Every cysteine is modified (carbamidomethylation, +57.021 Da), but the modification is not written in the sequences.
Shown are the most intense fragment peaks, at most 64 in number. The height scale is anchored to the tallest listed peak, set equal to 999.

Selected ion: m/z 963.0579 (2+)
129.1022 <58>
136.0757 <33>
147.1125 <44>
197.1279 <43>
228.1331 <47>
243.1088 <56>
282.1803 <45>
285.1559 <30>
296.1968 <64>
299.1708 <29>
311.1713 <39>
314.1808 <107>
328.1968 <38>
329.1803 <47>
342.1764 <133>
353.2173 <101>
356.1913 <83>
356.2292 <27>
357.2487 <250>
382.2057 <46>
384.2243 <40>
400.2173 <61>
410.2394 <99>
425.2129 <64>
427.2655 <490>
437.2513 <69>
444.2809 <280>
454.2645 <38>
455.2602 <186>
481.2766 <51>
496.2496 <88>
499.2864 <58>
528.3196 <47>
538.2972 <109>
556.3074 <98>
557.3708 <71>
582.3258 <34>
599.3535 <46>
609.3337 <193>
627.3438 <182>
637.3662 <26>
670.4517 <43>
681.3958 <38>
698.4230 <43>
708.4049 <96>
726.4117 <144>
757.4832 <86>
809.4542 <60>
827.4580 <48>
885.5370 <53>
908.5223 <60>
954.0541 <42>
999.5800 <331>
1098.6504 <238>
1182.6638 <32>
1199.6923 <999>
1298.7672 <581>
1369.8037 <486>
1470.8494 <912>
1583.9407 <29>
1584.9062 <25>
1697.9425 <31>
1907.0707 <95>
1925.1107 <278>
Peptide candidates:
1. AGVGGITAVTVNQSLLSPLK: secure, 99%
Chemical formula: C85H149N23O27; Precursor mass error: +1.0 ppm; Explained intensity: 85%; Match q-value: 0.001; Protein's organism: Mus musculus; Stretches of unproven order: A1-V3, P18-L19
Matched peaks:
y1-H2O 129.10
y1 147.11
b3 228.13
NQ internal 243.11
b4 285.16
QSL-H2O internal 311.17
a5 314.18
QSL internal 329.18
b5 342.18
y3 357.25
a6 427.27
b6-H2O 437.25
y4 444.28
b6 455.26
b7-H2O 538.30
b7 556.31
y5 557.37
a8 599.35
b8-H2O 609.33
b8 627.34
y6 670.45
a9 698.42
b9-H2O 708.40
b9 726.41
y7 757.48
b10-H2O 809.45
b10 827.46
y8 885.54
b11-H2O 908.52
parent-H2O^2 954.05
y9 999.58
y10 1098.65
y11-NH3 1182.66
y11 1199.69
y12 1298.77
y13 1369.80
y14 1470.85
y15 1583.94
parent 1925.11

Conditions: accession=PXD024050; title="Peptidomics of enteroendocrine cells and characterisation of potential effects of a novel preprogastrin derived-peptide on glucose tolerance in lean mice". The analysed material came from Mus musculus. The experiment did not involve protease digestion of the sample. Instrument for these spectra: Q Exactive.